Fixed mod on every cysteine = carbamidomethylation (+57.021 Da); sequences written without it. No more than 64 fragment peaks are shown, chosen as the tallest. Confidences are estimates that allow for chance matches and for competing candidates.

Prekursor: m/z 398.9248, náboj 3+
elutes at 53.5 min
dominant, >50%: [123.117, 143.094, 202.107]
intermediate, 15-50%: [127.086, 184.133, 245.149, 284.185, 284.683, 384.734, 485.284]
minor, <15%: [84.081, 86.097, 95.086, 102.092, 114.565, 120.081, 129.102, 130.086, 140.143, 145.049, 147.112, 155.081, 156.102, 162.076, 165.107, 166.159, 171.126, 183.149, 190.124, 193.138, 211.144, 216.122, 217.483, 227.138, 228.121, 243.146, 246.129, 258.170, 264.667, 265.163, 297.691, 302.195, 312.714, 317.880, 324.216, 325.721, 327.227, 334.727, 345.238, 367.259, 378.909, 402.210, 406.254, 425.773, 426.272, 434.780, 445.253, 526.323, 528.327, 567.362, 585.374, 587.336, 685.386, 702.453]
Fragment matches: [(147.112, "y1 +K"), (702.453, "y6"), (155.081, "b2 +GP"), (129.102, "y1-H2O"), (130.086, "y1-NH3"), (127.086, "a2"), (84.081, "Imm-K-NH3"), (86.097, "Imm-L/I"), (120.081, "Imm-F")]
Sequence: GPPLKPVLFVK [good]
Mods: none | Formula: C60H99N13O12 | Calculated monoisotopic mass: 1193.7536 Da | Error: -0.9 ppm | Intensity explained: 11% | Backbone bonds with an ion: 3 of 10 | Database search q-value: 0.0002 | Residues the ladder does not order: G1-P2, P3-K5, P6-V10

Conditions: The sample originates from Mus musculus. Sample details: strain: C57BL/6; material: jejunum enterocytes. Digestion enzyme: trypsin. Fragmentation technique: HCD.